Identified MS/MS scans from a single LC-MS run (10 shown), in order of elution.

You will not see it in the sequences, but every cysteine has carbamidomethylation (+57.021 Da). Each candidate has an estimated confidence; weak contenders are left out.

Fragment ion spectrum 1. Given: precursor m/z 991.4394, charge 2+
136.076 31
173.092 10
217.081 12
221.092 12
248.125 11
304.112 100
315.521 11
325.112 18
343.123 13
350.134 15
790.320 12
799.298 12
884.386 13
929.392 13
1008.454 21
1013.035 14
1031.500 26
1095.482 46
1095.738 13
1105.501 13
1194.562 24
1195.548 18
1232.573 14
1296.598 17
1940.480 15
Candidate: YGESSYTVSSEM(ox)EQIQK
Reliability: good
Alternatives: -
Precursor mass error: +1.0 ppm; Bonds covered: 5 of 16
Ion assignments:
- imm. Y, 136.076
- b2, 221.092
- internal ESS, 304.112
- b3, 350.134
- y8, 1008.454
- y9-CH4SO, 1031.500
- y9, 1095.482
- y10, 1194.562

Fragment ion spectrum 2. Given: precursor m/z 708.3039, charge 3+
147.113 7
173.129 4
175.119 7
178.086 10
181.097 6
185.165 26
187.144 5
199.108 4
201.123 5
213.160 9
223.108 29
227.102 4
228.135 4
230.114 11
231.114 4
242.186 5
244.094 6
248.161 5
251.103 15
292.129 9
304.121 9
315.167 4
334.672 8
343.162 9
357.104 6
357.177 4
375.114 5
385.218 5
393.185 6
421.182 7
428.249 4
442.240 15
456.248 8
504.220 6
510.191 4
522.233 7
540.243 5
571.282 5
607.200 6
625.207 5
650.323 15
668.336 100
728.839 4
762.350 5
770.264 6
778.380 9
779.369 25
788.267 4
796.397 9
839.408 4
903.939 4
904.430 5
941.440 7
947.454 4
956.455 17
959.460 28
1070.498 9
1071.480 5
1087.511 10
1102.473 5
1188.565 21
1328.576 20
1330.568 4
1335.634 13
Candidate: YSDDGSYFTQYQPEGHTK
Reliability: firm
Alternatives: -
Precursor mass error: -0.8 ppm; Bonds covered: 13 of 17
Ion assignments:
- y1, 147.113
- internal PE-CO, 199.108
- a2, 223.108
- internal PE, 227.102
- internal TQ, 230.114
- internal TQ iso1, 231.114
- y2, 248.161
- b2, 251.103
- internal QY, 292.129
- y6++, 334.672
- internal SDDG, 375.114
- y3, 385.218
- internal PEGH, 421.182
- y4, 442.240
- internal PEGHT, 522.233
- internal YFTQ, 540.243
- y5, 571.282
- b6-H2O, 607.200
- b6, 625.207
- y6-H2O, 650.323
- y6, 668.336
- b7-H2O, 770.264
- y7-H2O, 778.380
- y7-NH3, 779.369
- b7, 788.267
- y7, 796.397
- y8-H2O, 941.440
- y8, 959.460
- y9-NH3, 1070.498
- y9, 1087.511
- y10, 1188.565
- y11, 1335.634

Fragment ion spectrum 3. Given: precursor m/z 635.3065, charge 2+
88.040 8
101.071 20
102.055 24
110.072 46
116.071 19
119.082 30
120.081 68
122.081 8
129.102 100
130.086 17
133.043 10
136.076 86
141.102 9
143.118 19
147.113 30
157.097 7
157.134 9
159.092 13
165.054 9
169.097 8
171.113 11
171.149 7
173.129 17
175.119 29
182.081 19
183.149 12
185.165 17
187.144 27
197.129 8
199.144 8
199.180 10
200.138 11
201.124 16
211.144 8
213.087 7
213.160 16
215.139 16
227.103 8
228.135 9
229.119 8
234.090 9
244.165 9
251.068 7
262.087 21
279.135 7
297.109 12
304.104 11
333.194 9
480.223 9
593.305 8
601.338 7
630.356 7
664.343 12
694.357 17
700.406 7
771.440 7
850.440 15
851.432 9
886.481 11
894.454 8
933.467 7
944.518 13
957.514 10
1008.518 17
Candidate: TCNSITLM(ox)WK
Reliability: good
Alternatives: -
Precursor mass error: +7.2 ppm; Bonds covered: 6 of 9
Ion assignments:
- y1-H2O, 129.102
- y1-NH3, 130.086
- imm. C(cam), 133.043
- y1, 147.113
- imm. W, 159.092
- a2, 234.090
- b2, 262.087
- y2, 333.194
- y3, 480.223
- y4, 593.305
- y5-CH4SO, 630.356
- y5, 694.357
- y8-CH4SO, 944.518
- y8, 1008.518

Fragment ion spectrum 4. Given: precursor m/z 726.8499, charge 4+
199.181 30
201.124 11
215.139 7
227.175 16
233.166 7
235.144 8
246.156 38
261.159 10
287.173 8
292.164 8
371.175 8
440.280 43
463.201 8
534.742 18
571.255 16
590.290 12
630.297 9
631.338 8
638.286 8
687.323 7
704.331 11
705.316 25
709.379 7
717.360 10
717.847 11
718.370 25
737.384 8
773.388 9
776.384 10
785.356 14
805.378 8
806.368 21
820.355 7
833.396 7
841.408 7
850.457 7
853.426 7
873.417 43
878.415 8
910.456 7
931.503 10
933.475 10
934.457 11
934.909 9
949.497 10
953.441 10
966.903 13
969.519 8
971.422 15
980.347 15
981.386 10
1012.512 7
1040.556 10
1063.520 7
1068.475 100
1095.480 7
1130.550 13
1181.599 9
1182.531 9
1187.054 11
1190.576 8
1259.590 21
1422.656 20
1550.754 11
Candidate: TGKPICRPLFMDEYKPGEFYNDAR
Reliability: good
Alternatives: -
Precursor mass error: -1.0 ppm; Bonds covered: 7 of 23
Ion assignments:
- y2, 246.156
- b3, 287.173
- internal PIC, 371.175
- y9++, 534.742
- y5, 638.286
- b13++, 773.388
- y6, 785.356
- y21+++, 873.417
- b15-NH3++, 910.456
- y8, 971.422
- y9, 1068.475

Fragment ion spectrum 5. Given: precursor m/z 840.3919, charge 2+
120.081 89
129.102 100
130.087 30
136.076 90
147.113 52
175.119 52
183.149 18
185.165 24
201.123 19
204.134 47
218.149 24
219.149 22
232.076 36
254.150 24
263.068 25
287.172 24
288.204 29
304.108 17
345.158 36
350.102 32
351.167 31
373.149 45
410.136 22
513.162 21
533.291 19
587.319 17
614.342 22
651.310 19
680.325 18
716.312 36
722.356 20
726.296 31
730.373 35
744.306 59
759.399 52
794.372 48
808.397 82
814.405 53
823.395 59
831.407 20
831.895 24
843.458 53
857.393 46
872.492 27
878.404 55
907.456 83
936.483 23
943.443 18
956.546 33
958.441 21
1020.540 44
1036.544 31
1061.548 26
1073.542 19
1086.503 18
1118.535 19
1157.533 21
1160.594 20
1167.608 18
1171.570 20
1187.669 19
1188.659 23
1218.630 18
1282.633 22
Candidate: (pyro)-QFNFSHITAGATAM(ox)GK
Reliability: firm
Alternatives: -
Precursor mass error: -4.8 ppm; Bonds covered: 11 of 15
Ion assignments:
- imm. F, 120.081
- y1-H2O, 129.102
- y1-NH3, 130.087
- y1, 147.113
- y2, 204.134
- y3-CH4SO, 287.172
- a3, 345.158
- y3, 351.167
- b3, 373.149
- y7, 651.310
- a6, 716.312
- y8, 722.356
- b6-H2O, 726.296
- b6, 744.306
- y9-CH4SO, 759.399
- precursor-CH4SO++, 808.397
- y9, 823.395
- precursor-NH3++, 831.895
- b7, 857.393
- y10, 936.483
- b8, 958.441
- y11, 1073.542
- b10, 1086.503
- b11, 1157.533

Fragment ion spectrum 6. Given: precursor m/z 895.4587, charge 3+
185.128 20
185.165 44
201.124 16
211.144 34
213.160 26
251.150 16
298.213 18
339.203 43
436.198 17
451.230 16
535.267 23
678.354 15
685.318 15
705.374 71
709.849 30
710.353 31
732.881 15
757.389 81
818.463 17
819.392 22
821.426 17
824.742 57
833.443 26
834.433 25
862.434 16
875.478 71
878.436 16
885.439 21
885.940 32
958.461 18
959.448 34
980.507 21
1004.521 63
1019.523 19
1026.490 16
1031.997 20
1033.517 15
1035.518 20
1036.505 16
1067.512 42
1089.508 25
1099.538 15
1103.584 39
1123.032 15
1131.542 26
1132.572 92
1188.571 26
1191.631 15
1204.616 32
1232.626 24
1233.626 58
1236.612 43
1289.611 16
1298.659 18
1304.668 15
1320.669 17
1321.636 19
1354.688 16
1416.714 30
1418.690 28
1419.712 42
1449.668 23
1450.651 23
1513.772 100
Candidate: VLPLQAM(ox)CNKPPSEVEGLGLVTCR
Reliability: firm
Alternatives: -
Precursor mass error: +1.8 ppm; Bonds covered: 17 of 23
Ion assignments:
- a2, 185.165
- internal VT, 201.124
- internal LP, 211.144
- b2, 213.160
- internal PLQ, 339.203
- y3, 436.198
- y4, 535.267
- y6, 705.374
- y14++, 757.389
- y7, 818.463
- y15++, 821.426
- y22+++, 824.742
- y23+++, 862.434
- y8, 875.478
- y17++, 958.461
- y9, 1004.521
- b9-NH3, 1026.490
- y18++, 1031.997
- y19-CH4SO++, 1035.518
- y19++, 1067.512
- y20-CH4SO++, 1099.538
- y10, 1103.584
- y20-NH3++, 1123.032
- y20++, 1131.542
- y22-CH4SO++, 1204.616
- y11, 1232.626
- y22++, 1236.612
- y13, 1416.714
- y14, 1513.772

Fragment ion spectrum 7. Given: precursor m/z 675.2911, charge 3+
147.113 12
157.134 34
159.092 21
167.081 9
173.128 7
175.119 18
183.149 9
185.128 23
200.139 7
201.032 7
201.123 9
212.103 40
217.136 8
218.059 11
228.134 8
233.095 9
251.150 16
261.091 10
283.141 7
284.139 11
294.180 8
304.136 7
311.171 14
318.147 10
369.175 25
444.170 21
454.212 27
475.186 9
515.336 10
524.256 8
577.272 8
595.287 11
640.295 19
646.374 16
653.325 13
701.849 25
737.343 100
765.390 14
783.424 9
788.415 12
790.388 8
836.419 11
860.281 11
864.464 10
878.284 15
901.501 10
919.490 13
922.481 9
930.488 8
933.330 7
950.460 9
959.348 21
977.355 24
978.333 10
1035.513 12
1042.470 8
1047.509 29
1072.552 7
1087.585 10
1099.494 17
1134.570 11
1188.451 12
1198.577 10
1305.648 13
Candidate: GCCFDHTVPNVPWCFK
Reliability: firm
Alternatives: -
Precursor mass error: -1.2 ppm; Bonds covered: 10 of 15
Ion assignments:
- y1, 147.113
- imm. W, 159.092
- b2, 218.059
- y2, 294.180
- internal VPN, 311.171
- y5++, 369.175
- internal PWC, 444.170
- y3, 454.212
- y8++, 524.256
- y4, 640.295
- y5, 737.343
- y6, 836.419
- b7-H2O, 860.281
- b7, 878.284
- y7, 950.460
- b8-H2O, 959.348
- b8, 977.355
- y8, 1047.509
- b10, 1188.451

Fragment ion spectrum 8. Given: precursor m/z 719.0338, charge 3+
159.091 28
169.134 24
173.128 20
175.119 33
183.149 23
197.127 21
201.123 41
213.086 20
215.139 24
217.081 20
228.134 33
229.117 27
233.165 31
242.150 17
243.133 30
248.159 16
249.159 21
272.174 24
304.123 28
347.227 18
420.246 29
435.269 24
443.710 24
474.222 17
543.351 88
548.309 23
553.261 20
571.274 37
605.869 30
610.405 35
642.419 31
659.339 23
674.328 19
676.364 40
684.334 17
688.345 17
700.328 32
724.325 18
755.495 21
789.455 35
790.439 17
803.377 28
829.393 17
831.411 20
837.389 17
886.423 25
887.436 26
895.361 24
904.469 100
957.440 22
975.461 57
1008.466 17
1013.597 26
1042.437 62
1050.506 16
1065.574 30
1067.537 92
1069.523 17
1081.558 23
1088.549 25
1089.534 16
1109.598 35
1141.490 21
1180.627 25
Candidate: SEKESLETALYDLQQTATK
Reliability: firm
Alternatives: -
Precursor mass error: +4.8 ppm; Bonds covered: 12 of 18
Ion assignments:
- b2, 217.081
- y2, 248.159
- y4, 420.246
- b8-H2O++, 443.710
- b4, 474.222
- y5, 548.309
- y6-NH3, 659.339
- b6, 674.328
- y6, 676.364
- y7, 789.455
- b7, 803.377
- b8-H2O, 886.423
- y8-NH3, 887.436
- y8, 904.469
- b9-H2O, 957.440
- b9, 975.461
- y9-NH3, 1050.506
- y9, 1067.537
- b10, 1088.549
- y10, 1180.627

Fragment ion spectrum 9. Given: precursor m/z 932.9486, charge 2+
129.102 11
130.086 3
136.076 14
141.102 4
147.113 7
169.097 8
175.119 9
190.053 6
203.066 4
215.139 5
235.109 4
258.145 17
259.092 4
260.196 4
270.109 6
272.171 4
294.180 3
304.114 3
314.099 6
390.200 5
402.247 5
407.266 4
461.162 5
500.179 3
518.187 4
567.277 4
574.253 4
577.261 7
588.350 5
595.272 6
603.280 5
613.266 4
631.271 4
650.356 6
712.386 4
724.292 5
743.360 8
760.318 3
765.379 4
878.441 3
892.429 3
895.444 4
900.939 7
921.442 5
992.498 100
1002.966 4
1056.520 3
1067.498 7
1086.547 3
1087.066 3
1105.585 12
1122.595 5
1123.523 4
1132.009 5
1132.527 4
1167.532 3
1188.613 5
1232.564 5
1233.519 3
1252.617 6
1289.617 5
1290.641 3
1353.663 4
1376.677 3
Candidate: EIGPDTM(ox)IPCFSVNIR
Reliability: firm
Alternatives: -
Precursor mass error: -1.7 ppm; Bonds covered: 8 of 15
Ion assignments:
- y1, 175.119
- a2, 215.139
- internal GPD, 270.109
- y3, 402.247
- internal PDTM(ox)I, 574.253
- y5, 588.350
- b6-H2O, 595.272
- b7, 760.318
- y7, 895.444
- y8, 992.498
- y9, 1105.585
- y10-CH4SO, 1188.613
- y10, 1252.617
- y11, 1353.663

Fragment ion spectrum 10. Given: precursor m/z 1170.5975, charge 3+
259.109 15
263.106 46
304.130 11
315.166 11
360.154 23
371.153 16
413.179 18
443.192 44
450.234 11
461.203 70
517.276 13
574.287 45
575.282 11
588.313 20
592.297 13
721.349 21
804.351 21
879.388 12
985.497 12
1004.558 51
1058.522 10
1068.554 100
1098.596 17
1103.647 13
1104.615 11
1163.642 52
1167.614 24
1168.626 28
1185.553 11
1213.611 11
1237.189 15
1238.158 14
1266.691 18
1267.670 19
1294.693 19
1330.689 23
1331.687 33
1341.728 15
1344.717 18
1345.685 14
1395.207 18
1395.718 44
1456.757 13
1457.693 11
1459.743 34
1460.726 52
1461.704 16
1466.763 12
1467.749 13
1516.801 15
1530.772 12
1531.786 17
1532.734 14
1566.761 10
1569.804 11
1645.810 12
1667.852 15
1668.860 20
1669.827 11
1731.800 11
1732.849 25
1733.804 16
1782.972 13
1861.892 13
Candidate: (ac)-SFTTLETTNFPLYAVNVLDKDHFLIAGGGGAAK
Reliability: good
Alternatives: -
Precursor mass error: -4.9 ppm; Bonds covered: 12 of 32
Ion assignments:
- b2-H2O, 259.109
- b3-H2O, 360.154
- b4-H2O, 461.203
- y7, 517.276
- b5-H2O, 574.287
- y8, 588.313
- b5, 592.297
- b6, 721.349
- y12, 1098.596
- y23++, 1163.642
- y13, 1213.611
- y24++, 1237.189
- y14, 1341.728
- y26++, 1344.717
- y27++, 1395.207
- y27++ iso1, 1395.718
- y15, 1456.757
- y28++, 1459.743
- b27-H2O++, 1516.801
- y18, 1782.972

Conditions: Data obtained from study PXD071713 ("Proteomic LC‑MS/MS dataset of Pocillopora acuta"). The material is from Pocillopora acuta. Sample details: material: whole larvae (pool of 10); time: stage 4 settler. Digestion was done with trypsin. The fragmentation method was HCD, and the measurements were made on Q Exactive HF.